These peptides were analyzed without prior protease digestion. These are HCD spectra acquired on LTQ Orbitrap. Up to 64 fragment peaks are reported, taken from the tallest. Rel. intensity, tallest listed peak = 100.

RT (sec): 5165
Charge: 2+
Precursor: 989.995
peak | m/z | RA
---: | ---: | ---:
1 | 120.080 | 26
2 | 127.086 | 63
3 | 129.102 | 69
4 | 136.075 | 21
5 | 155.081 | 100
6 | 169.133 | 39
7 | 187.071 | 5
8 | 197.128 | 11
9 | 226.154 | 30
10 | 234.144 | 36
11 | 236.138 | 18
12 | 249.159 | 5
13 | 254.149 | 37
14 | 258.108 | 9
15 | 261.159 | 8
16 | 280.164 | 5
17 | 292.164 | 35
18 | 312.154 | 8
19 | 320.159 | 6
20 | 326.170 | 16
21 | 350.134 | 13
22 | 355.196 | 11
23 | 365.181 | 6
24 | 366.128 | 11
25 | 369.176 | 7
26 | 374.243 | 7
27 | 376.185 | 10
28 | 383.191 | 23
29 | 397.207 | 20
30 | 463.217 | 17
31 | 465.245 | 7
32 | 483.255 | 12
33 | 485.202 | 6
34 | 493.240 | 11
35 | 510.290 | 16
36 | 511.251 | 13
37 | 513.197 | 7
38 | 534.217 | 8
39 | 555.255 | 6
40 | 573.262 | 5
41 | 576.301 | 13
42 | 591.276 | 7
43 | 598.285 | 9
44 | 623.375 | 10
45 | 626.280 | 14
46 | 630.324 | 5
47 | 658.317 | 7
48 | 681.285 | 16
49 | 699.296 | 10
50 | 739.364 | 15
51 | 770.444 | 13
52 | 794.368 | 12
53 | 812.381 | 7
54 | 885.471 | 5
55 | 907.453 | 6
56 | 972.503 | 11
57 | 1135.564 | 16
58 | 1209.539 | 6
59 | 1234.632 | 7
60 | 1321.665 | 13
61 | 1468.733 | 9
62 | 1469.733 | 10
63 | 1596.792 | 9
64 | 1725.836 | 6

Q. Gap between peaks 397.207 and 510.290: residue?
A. Difference 113.083, in line with leucine or isoleucine (L/I) (residue mass 113.084).

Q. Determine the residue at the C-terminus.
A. The residue is serine (S).

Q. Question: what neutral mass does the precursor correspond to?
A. Mass (neutral) 1977.975 Da, computed as (m/z − 1.00728) × 2.

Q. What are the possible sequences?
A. GPVEGAFSVYSDFLLYKS
Confidence: near certain

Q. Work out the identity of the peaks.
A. 155.081 b2, 127.086 a2, 169.133 internal-PV-CO, 254.149 b3, 234.144 y2, 292.164 internal-YK, 226.154 a3, 120.080 F immonium, 383.191 b4, 136.075 Y immonium, 397.207 y3, 236.138 b3-H2O, 463.217 internal-SDFL, 510.290 y4, 1135.564 y9, 326.170 internal-PVE, 1321.665 y11, 770.444 y6, 350.134 internal-SDF, 511.251 b6, 483.255 a6, 493.240 b6-H2O, 197.128 internal-PV, 366.128 internal-YSD, 972.503 y8, 355.196 a4, 623.375 y5, 1469.733 y12 M+1, 376.185 internal-DFL, 1468.733 y12, 258.108 internal-EGA, 1596.792 y14, 261.159 internal-FL, 513.197 internal-YSDF, 374.243 internal-FLL, 658.317 b7, 1234.632 y10, 365.181 b4-H2O, 1209.539 b12, 1725.836 y15, 885.471 y7, 187.071 internal-EG, 630.324 a7

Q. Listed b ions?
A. b2, b3, b4, b6, b7 and b12.